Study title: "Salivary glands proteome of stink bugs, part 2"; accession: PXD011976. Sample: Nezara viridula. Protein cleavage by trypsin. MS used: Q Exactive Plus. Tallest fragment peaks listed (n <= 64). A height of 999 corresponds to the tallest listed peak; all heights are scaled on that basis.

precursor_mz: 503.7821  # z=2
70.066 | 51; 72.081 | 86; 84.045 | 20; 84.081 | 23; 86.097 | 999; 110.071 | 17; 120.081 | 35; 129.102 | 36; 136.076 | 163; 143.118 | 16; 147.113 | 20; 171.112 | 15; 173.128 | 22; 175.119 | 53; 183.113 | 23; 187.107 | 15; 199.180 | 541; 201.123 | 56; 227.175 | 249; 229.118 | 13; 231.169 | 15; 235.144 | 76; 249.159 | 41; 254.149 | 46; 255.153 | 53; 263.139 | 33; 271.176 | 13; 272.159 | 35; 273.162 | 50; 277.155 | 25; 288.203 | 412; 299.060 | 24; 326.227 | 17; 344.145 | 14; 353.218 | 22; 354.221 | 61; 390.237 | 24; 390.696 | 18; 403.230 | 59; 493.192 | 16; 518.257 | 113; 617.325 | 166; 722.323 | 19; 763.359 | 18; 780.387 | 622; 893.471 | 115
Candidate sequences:
  ILYVDDIR 99%
Molecular formula: C46H75N11O14
Monoisotopic mass: 1005.5495 Da
Precursor mass error: +0.1 ppm
Cleavages seen: 7 of 7
From protein: Phosphatidylinositol diacylglycerol-lyase (NEZAVI_LOCUS3203, A0A9P0E645)
Position in protein: 312-319
Specificity: one end was not made by the enzyme
Residues whose order the peaks leave open: none
Assignments: imm. V (72.081), imm. L/I (86.097), imm. Y (136.076), y1 (175.119), a2 (199.180), internal DI-CO (201.123), b2 (227.175), internal DI (229.118), internal YV-CO (235.144), internal LY-CO (249.159), internal YV (263.139), y2-NH3 (271.176), internal LY (277.155), y2 (288.203), internal DDI (344.145), b3 (390.237), y6 2+ (390.696), y3 (403.230), internal YVDD (493.192), y4 (518.257), y5 (617.325), y6-NH3 (763.359), y6 (780.387), y7 (893.471)